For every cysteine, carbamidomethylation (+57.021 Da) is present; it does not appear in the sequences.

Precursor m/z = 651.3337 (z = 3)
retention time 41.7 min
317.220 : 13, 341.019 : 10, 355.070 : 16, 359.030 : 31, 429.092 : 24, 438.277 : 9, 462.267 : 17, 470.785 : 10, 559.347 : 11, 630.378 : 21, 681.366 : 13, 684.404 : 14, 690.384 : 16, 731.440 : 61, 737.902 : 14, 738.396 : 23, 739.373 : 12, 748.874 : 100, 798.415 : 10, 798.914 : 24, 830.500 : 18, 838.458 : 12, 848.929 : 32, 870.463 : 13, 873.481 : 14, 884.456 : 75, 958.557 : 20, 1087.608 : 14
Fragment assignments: 317.220 -> y3 +LGK; 559.347 -> y5 +EL; 630.378 -> y6 +A; 731.440 -> y7 +T; 830.500 -> y8 +V; 958.557 -> y9 +Q; 1087.608 -> y10 +E; 470.785 -> y9-H2O(2+)
What it could be:
* SFVDESSIEQVTAELLGK	90%
Mods: none
Molecular formula: C85H138N20O32
Theoretical neutral mass: 1950.9786 Da
Precursor mass error: +0.3 ppm
Share of listed intensity explained: 26%
Bonds covered: 7 of 17
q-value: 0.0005
Source protein: Polyketide synthase type I (MXAN_4300, Q1D4E8)
Neutral mass: 1950.979 Da

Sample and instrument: The sample analysed here came from Myxococcus xanthus DK 1622. Cells grown exponentially in 1% CTT broth; whole-cell SLS lysis, trypsin digest and DIA, or biotin labelling, streptavidin pull-down and on-bead digest with DDA; nanoLC C18, Orbitrap Exploris 480, HCD. Conditions of this sample: strain: DK1622 background; material: cells. Cleaved with trypsin. Instrument: Orbitrap Exploris 480, HCD.